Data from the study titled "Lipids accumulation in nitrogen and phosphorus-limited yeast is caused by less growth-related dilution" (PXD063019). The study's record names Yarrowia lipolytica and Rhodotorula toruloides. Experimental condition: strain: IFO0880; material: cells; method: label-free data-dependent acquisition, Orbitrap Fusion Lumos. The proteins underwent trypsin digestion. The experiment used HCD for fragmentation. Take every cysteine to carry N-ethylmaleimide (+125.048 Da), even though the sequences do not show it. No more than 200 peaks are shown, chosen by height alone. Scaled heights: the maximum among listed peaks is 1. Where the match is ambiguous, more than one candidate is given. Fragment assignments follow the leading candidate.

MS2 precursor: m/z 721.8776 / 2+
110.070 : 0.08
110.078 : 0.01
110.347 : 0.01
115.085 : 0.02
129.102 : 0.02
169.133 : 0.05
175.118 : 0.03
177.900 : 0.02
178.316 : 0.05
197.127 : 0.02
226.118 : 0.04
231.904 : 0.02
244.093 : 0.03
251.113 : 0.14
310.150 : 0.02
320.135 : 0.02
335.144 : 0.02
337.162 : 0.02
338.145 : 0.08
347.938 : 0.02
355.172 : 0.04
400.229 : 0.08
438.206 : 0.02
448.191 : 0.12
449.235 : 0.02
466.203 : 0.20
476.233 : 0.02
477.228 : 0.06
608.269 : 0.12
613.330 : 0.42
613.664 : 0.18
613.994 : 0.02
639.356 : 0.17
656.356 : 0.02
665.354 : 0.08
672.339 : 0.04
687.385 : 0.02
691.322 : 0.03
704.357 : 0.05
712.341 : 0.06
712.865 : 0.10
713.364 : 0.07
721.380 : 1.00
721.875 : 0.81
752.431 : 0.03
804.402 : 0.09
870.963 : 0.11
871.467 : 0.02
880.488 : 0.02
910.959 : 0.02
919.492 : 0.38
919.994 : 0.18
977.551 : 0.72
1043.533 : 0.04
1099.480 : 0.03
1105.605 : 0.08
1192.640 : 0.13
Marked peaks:
y1 175.118
y3 400.229
y6 639.356
y7 752.431
y8 880.488
y9 977.551
y10 1105.605
y11 1192.640
y12 2+ 665.354
b2 251.113
b3 338.145
b4 466.203
b6 691.322
b7 804.402
b10 1043.533
y12-H2O 2+ 656.356
b3-H2O 320.135
b4-H2O 448.191
a3 310.150
a4 438.206
precursor-H2O 2+ 712.865
precursor 2+ 721.875
int(QP) 226.118
immonium H 110.070
precursor-H2O 2+ M+1 713.364
Hits:
#1 [Acetyl]-AHSQPQLPAAPQR	99%
Modified residues: acetylation on the N-terminus | Chemical formula: C62H99N21O19 | Mass error: -1.4 ppm | Matched intensity: 51% | Order taken from the database: P8-A10, P11-Q12